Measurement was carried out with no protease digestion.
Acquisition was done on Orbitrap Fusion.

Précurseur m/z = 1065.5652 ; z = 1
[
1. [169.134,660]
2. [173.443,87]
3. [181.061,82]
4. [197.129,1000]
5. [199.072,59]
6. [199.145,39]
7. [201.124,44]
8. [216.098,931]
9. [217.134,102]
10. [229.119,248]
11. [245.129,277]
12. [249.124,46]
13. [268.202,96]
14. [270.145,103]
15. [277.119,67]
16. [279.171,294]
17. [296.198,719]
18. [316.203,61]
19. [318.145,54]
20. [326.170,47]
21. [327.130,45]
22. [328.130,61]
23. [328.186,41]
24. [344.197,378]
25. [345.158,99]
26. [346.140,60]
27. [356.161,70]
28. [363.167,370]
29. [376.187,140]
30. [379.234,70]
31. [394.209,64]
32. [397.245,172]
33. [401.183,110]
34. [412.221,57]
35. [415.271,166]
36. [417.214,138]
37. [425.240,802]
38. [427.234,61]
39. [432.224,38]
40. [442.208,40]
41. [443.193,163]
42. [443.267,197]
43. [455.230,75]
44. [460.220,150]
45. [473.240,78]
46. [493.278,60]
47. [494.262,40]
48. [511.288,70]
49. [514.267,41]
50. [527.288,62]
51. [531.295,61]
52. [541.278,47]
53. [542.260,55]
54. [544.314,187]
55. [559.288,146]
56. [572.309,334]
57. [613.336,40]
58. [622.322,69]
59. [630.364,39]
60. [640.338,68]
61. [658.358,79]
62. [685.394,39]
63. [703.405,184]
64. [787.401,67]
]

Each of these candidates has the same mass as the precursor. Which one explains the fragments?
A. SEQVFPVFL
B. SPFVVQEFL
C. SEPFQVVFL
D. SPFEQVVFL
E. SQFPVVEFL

Choice E (SQFPVVEFL). The counts of b and y ions that match are 2 for A, 3 for B, 2 for C, 2 for D and 8 for E.

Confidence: 0.99
Ions assigned: [(216.10, "b2"), (279.17, "y2"), (296.20, "internal PVV"), (328.19, "internal VVE"), (344.20, "internal FPV"), (363.17, "b3"), (376.19, "internal VEF"), (425.24, "internal PVVE"), (432.22, "a4"), (442.21, "b4-H2O"), (443.19, "b4-NH3"), (443.27, "internal FPVV"), (460.22, "b4"), (531.30, "a5"), (541.28, "b5-H2O"), (542.26, "b5-NH3"), (559.29, "b5"), (572.31, "internal PVVEF"), (630.36, "a6"), (658.36, "b6"), (685.39, "y6-H2O"), (703.41, "y6"), (787.40, "b7")]